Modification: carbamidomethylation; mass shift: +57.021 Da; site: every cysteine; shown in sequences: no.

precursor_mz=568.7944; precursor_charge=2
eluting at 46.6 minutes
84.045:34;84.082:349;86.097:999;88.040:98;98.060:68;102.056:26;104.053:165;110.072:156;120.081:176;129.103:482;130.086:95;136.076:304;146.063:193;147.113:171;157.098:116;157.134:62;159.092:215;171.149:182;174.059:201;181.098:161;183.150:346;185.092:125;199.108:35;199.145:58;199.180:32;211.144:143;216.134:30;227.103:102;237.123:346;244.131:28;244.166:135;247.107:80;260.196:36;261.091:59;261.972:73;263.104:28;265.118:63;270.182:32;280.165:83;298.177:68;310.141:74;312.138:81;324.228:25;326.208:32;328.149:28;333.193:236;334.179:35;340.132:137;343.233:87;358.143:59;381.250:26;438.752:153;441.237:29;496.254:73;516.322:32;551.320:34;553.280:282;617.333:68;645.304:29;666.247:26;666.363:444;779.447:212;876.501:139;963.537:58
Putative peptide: [Acetyl]-MSPILGYWK
How sure: 0.99
Mods: acetylation on the N-terminus | Mass error: +0.6 ppm | Protein match: Glutathione S-transferase class-mu 26 kDa isozyme (P08515) | Location: 1-9 | Organism: Schistosoma japonicum | Measured neutral mass: 1135.574 Da | Residues whose order the peaks leave open: none
Assignments:
84.045:34 <n/a>;84.082:349 <imm. K-NH3>;86.097:999 <imm. L/I>;88.040:98 <n/a>;98.060:68 <n/a>;102.056:26 <n/a>;104.053:165 <imm. M>;110.072:156 <n/a>;120.081:176 <n/a>;129.103:482 <y1-H2O+>;130.086:95 <y1-NH3+>;136.076:304 <imm. Y>;146.063:193 <a1+>;147.113:171 <y1+>;157.098:116 <int SP-CO>;157.134:62 <n/a>;159.092:215 <imm. W>;171.149:182 <n/a>;174.059:201 <b1+>;181.098:161 <n/a>;183.150:346 <int PI-CO>;185.092:125 <int SP>;199.108:35 <n/a>;199.145:58 <n/a>;199.180:32 <n/a>;211.144:143 <int PI>;216.134:30 <n/a>;227.103:102 <n/a>;237.123:346 <n/a>;244.131:28 <n/a>;244.166:135 <n/a>;247.107:80 <n/a>;260.196:36 <n/a>;261.091:59 <b2+>;261.972:73 <n/a>;263.104:28 <n/a>;265.118:63 <n/a>;270.182:32 <n/a>;280.165:83 <int SPI-H2O>;298.177:68 <int SPI>;310.141:74 <n/a>;312.138:81 <n/a>;324.228:25 <int PIL>;326.208:32 <n/a>;328.149:28 <n/a>;333.193:236 <y2+>;334.179:35 <int LGY>;340.132:137 <b3-H2O+>;343.233:87 <n/a>;358.143:59 <b3+>;381.250:26 <int PILG>;438.752:153 <y7++>;441.237:29 <n/a>;496.254:73 <y3+>;516.322:32 <n/a>;551.320:34 <n/a>;553.280:282 <y4+>;617.333:68 <n/a>;645.304:29 <n/a>;666.247:26 <n/a>;666.363:444 <y5+>;779.447:212 <y6+>;876.501:139 <y7+>;963.537:58 <y8+>

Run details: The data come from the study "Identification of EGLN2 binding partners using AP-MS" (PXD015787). Derived from Homo sapiens. Recorded for this sample: material: cell lysate GST pull-down; extract: GST affinity purification, tryptic peptides. The digest was prepared with trypsin. The measurements used Q Exactive as the mass spectrometer and HCD for fragmentation.